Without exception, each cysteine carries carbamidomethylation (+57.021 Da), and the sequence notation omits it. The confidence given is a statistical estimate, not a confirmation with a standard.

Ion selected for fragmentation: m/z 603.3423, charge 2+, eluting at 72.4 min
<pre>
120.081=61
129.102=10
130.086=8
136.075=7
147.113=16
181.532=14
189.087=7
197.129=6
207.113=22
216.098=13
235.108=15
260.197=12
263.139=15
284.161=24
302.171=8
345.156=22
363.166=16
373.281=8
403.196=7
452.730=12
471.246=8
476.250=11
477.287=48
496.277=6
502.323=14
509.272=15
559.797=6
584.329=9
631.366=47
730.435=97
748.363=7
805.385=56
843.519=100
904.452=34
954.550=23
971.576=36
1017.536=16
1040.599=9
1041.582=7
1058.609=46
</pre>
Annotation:
m/z 147.113: y1 +K
m/z 260.197: y2 +L
m/z 373.281: y3 +L
m/z 502.323: y4 +E
m/z 631.366: y5 +E
m/z 730.435: y6 +V
m/z 843.519: y7 +L
m/z 971.576: y8 +Q
m/z 1058.609: y9 +S
m/z 235.108: b2 +FS
m/z 363.166: b3 +Q
m/z 476.250: b4 +L
m/z 129.102: y1-H2O
m/z 130.086: y1-NH3
m/z 954.550: y8-NH3
m/z 477.287: y8-H2O++
m/z 1040.599: y9-H2O
m/z 345.156: b3-H2O
m/z 207.113: a2
m/z 216.098: int(SQ)
m/z 471.246: int(LVEE)
m/z 120.081: Imm-F
ID: FSQLVEELLK (firm, 99%)
Modified residues: none
Precursor error: -0.2 ppm
Explained intensity: 72%
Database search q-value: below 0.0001
Precursor neutral mass: 1204.670 Da
Order not fixed by the main ion series: none

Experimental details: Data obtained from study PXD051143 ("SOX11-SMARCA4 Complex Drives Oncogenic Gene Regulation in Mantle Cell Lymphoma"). The material is from Homo sapiens. Sample conditions: strain: JVM2; material: nuclear protein extract; genotype: BioID2-SOX11 fusion; treatment: doxycycline 0.1 ug/mL and biotin 50 uM; time: 24 h; extract: streptavidin pull-down of biotinylated proteins. For digestion, trypsin was used. Instrument and fragmentation method: Orbitrap Fusion Lumos, HCD.